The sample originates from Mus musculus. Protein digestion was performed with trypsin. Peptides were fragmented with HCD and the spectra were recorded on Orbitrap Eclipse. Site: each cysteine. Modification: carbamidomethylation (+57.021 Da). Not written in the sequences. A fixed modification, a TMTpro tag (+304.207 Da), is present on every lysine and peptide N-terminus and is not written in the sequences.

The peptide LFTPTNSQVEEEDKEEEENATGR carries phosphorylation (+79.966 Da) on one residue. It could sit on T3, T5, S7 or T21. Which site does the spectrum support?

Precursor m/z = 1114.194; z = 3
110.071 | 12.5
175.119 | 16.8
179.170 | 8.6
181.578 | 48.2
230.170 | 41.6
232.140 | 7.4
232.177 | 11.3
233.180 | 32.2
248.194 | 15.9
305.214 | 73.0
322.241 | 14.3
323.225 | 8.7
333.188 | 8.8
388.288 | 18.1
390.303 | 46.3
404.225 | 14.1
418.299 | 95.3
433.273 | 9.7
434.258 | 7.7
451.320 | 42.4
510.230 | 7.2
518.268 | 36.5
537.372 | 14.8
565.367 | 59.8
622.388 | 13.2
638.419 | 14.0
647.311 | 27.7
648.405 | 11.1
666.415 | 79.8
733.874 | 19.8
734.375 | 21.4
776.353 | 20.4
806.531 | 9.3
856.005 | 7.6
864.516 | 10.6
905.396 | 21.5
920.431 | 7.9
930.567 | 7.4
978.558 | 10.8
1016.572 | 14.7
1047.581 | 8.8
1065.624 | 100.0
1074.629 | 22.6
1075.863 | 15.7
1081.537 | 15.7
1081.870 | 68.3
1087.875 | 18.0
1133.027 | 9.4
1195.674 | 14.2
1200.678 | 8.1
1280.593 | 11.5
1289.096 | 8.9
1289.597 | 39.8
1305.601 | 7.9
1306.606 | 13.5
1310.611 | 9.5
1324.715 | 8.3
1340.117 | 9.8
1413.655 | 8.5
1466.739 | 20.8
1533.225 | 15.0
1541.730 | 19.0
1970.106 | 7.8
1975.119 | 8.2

The modification is assigned to S7: LFTPTNS[Phospho]QVEEEDKEEEENATGR. The observation of b5+ at 864.516 and b6+ at 978.558 is consistent with S7 and inconsistent with T5. b3+ at 666.415, b5+ at 864.516 and b6+ at 978.558: consistent with S7, not with T3. Ion(s) y5+ at 518.268, y6+ at 647.311 and y8+ at 905.396: match for S7, no match for T21.

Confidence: very strong
Peak labels: 175.119 y1+ | 232.140 y2+ | 305.214 tag ion | 333.188 y3+ | 390.303 a1+ | 404.225 y4+ | 418.299 b1+ | 518.268 y5+ | 537.372 a2+ | 565.367 b2+ | 638.419 a3+ | 647.311 y6+ | 648.405 b3-H2O+ | 666.415 b3+ | 733.874 y10++ | 734.375 y10++ 13C | 776.353 y7+ | 864.516 b5+ | 905.396 y8+ | 920.431 y13++ | 978.558 b6+ | 1047.581 b7-H3PO4+ | 1081.537 precursor-H3PO4+++ | 1133.027 y17-H3PO4++ | 1289.096 y20-H3PO4++ | 1466.739 y10+